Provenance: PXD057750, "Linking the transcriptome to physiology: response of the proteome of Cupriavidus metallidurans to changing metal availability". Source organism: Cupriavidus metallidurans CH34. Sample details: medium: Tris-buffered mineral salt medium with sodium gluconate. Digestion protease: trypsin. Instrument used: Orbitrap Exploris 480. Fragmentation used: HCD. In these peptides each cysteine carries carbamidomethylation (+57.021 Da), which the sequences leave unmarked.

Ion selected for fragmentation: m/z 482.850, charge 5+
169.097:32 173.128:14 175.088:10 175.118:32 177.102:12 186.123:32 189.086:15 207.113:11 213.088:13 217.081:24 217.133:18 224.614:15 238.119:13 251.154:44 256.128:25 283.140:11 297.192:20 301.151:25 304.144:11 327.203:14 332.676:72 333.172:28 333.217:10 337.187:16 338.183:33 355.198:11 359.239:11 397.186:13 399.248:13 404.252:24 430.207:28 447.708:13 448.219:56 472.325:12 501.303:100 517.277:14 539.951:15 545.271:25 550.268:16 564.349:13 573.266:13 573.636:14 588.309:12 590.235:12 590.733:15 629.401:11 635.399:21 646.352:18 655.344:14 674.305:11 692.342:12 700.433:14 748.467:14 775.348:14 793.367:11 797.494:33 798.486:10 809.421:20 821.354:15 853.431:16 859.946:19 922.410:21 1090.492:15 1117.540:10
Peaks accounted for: 177.10 a2, 224.61 b4++, 238.12 PAS-H2O internal, 251.15 y5++, 256.13 PAS internal, 297.19 PAK internal, 301.15 GKD internal, 333.22 y3, 355.20 PASV internal, 399.25 y8++, 404.25 y4, 430.21 b4-H2O, 448.22 b4, 501.30 y5, 517.28 a5, 539.95 y14+++, 545.27 b5, 573.64 y15+++, 629.40 y6, 692.34 b6, 700.43 y7, 797.49 y8, 809.42 y14++, 859.95 y15++, 1090.49 b10-H2O
Interpretation: FGKDPFTGEERW(ox)FPAKPASVK (confidence 70%)